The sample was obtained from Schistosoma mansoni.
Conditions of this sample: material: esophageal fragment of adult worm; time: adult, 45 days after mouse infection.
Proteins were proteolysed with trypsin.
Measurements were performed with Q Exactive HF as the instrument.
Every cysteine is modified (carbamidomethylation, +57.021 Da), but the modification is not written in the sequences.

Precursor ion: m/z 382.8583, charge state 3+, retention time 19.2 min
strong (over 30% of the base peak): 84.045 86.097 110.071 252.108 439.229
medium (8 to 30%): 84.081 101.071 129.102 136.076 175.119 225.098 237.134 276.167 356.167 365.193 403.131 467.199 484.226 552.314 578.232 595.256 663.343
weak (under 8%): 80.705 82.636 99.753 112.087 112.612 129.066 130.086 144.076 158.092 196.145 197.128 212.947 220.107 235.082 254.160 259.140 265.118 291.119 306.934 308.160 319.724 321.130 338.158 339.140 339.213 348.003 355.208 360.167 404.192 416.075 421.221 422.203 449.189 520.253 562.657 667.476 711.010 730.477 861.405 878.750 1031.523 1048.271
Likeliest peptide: HNSQQIYTR (confidence 0.99)
Elemental formula: C48H75N17O16 | Backbone bonds with an ion: 7 of 8 | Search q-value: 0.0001 | Order not fixed by the main ion series: H1-N2
Peak identities: y1 (175.119) | y2 (276.167) | y3 (439.229) | y4 (552.314) | b2 (252.108) | b3 (339.140) | b4 (467.199) | b5 (595.256) | y1-NH3 (158.092) | y2-NH3 (259.140) | y3-H2O (421.221) | y3-NH3 (422.203) | y5-NH3 (663.343) | b2-NH3 (235.082) | b3-H2O (321.130) | b4-H2O (449.189) | b4-H2O^2 (225.098) | b5-NH3 (578.232) | int YT (265.118) | Q-NH3 immonium (84.045) | L/I immonium (86.097) | Q immonium (101.071) | H immonium (110.071) | R-NH3 immonium (112.087) | Y immonium (136.076)